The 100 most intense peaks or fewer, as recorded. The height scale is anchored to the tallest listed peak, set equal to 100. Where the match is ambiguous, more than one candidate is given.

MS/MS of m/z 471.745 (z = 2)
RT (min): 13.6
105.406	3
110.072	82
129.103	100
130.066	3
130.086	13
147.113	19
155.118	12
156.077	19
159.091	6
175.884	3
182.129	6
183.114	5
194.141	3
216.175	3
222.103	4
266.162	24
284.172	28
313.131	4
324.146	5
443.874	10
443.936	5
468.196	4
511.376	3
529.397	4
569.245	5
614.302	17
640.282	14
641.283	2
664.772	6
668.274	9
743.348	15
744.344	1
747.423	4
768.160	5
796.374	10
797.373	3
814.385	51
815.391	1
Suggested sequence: KAEGSWHK [0.99]
Modifications: none | Chemical formula: C42H63N13O12 | Theoretical neutral mass: 941.4719 Da | Matched intensity: 76% | Bond coverage: 5 of 7 | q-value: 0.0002 | Residues whose order the peaks leave open: G4-W6
Marked peaks: 110.072 [immonium H] | 129.103 [y_1-H2O] | 130.086 [y_1-NH3] | 147.113 [y_1] | 159.091 [immonium W] | 182.129 [b_2-H2O] | 183.114 [b_2-NH3] | 266.162 [y_2-H2O] | 284.172 [y_2] | 324.146 [internal WH] | 468.196 [internal GSWH] | 614.302 [y_5] | 743.348 [y_6] | 796.374 [b_7] | 797.373 [b_7 iso1] | 814.385 [y_7] | 815.391 [y_7 iso1]

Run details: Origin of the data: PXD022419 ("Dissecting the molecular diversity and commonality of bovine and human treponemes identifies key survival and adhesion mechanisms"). Experimental condition: material: cell pellet. The digestion used trypsin. MS/MS acquired on Q Exactive.